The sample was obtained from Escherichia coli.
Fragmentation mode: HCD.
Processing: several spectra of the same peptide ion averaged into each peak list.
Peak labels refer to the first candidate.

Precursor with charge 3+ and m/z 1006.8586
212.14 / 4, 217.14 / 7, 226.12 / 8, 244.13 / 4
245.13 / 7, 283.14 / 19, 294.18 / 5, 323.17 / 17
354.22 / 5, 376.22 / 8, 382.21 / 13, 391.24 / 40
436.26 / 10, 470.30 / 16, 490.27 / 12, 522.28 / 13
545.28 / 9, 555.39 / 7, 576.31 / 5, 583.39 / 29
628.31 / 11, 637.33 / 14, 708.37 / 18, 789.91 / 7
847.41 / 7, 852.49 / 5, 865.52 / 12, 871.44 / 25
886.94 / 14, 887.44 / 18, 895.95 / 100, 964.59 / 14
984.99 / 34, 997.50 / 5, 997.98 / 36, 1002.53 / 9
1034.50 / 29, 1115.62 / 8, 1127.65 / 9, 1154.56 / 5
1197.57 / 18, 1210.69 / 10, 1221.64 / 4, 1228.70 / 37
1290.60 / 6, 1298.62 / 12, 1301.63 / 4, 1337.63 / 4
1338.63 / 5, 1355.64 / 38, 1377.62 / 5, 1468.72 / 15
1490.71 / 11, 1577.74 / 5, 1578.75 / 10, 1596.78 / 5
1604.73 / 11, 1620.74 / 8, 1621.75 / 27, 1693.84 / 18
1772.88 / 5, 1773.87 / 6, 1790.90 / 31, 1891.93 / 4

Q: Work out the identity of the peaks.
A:
895.95  y15++
1355.64  y11
1228.70  b11
1790.90  y15
583.39  b5
1034.50  y8
871.44  y7
283.14  internal PGQ
708.37  y6
887.44  y15-NH3++
1693.84  y14
1197.57  y9
323.17  internal PPQ
470.30  b4
1468.72  y12
886.94  y15-H2O++
964.59  b9
637.33  y5
382.21  internal PGQV
490.27  y4
865.52  b8
1298.62  y10
1210.69  b11-H2O
436.26  internal PPQL
1127.65  b10
545.28  internal PGQVY
226.12  internal PQ
376.22  y3
555.39  a5
1773.87  y15-NH3
1338.63  y11-H2O M+1
1596.78  y13
1772.88  y15-H2O
1337.63  y11-H2O
1891.93  y16
244.13  internal KD

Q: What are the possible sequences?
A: LLKDIPGQVYTPPQLGTYYYAFNTQK (confidence 99%)